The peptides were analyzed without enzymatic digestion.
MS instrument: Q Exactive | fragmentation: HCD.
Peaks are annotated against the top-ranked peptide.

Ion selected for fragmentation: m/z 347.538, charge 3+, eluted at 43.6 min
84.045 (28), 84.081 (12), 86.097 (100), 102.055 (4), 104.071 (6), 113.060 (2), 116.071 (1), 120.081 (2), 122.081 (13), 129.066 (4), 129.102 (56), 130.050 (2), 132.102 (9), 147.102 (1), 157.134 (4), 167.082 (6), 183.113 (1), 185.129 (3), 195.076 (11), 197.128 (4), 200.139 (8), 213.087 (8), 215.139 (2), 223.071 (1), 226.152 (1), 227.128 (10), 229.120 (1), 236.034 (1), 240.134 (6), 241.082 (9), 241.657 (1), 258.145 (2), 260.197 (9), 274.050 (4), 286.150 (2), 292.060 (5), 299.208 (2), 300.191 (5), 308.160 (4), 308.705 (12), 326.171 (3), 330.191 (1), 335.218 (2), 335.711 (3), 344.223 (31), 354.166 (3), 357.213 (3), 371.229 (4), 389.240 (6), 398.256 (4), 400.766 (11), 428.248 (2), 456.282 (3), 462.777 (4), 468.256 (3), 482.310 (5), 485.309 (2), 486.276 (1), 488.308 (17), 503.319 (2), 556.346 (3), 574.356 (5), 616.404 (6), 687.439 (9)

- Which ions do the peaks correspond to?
  m/z 260.197: y2
m/z 503.319: y4
m/z 574.356: y5
m/z 687.439: y6
m/z 344.223: y6²⁺
m/z 400.766: y7²⁺
m/z 241.082: b2
m/z 354.166: b3
m/z 129.102: y1-H2O
m/z 357.213: y3-H2O
m/z 485.309: y4-H2O
m/z 556.346: y5-H2O
m/z 335.218: y6-H2O²⁺
m/z 335.711: y6-NH3²⁺
m/z 456.282: y8-H2O²⁺
m/z 223.071: b2-H2O
m/z 84.045: a1
m/z 213.087: a2
m/z 326.171: a3
m/z 157.134: LA-CO internal
m/z 185.129: LA internal
m/z 200.139: AK internal
m/z 229.120: DI internal
m/z 428.248: LAKD internal
m/z 84.081: imm. K-NH3
m/z 86.097: imm. L/I
m/z 102.055: imm. E

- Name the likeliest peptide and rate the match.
  1. [Gln->pyro-Glu]-QEILAKDIK: 99%

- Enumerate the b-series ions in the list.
  b2 and b3.